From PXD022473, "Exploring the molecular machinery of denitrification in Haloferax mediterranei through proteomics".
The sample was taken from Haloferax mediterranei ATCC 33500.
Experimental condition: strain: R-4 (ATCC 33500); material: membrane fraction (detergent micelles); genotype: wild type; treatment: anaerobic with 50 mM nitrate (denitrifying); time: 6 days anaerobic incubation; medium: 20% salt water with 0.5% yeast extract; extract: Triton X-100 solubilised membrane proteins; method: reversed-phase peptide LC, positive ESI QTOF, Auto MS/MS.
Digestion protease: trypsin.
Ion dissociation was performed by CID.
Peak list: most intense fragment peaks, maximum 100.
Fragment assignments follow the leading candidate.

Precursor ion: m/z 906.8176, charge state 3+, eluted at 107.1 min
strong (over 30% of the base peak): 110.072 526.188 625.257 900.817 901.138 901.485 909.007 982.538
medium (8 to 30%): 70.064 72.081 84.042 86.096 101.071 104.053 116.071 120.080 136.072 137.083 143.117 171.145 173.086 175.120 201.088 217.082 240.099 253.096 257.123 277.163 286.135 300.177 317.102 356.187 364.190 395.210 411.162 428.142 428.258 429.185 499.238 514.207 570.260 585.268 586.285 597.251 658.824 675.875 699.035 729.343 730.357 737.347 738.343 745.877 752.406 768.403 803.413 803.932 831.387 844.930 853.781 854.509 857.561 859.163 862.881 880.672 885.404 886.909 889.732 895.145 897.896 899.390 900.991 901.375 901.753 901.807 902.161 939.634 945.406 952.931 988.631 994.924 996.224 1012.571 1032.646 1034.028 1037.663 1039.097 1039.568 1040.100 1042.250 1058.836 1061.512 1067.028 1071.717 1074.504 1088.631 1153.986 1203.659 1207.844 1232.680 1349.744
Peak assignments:
- 175.120: y(1) +R
- 854.509: y(8)
- 1012.571: y(10) +GT
- 1349.744: y(13) +HVT
- 803.932: y(15)++ +AW
- 909.007: y(17)++ +PI
- 982.538: y(18)++ +F
- 1039.097: y(19)++ +L
- 1088.631: y(20)++ +V
- 257.123: b(2) +QQ
- 803.413: b(14)++
- 240.099: b(2)-NH3
- 411.162: b(4)-H2O
- 526.188: b(5)-NH3
- 625.257: b(6)-NH3
- 737.347: b(7)-H2O
- 738.343: b(7)-NH3
- 885.404: b(8)-NH3
- 844.930: b(15)-H2O++
- 101.071: a(1)
- 900.817: precursor-H2O+++
- 901.138: precursor-NH3+++
- 70.064: imm(P)
- 72.081: imm(V)
- 86.096: imm(L/I)
- 110.072: imm(H)
- 120.080: imm(F)
Candidates, best first:
* QQGDNVLFPIAWHVTGTPIIGAVER: highly likely
PTMs: none
Formula: C124H192N34O35
Monoisotopic mass: 2717.4289 Da
Explained intensity: 41%
Neutral mass: 2717.431 Da
Order not shown by the fragments: G3-N5, P9-I10, A11-W12, H13-V14, G16-T17, P18-E24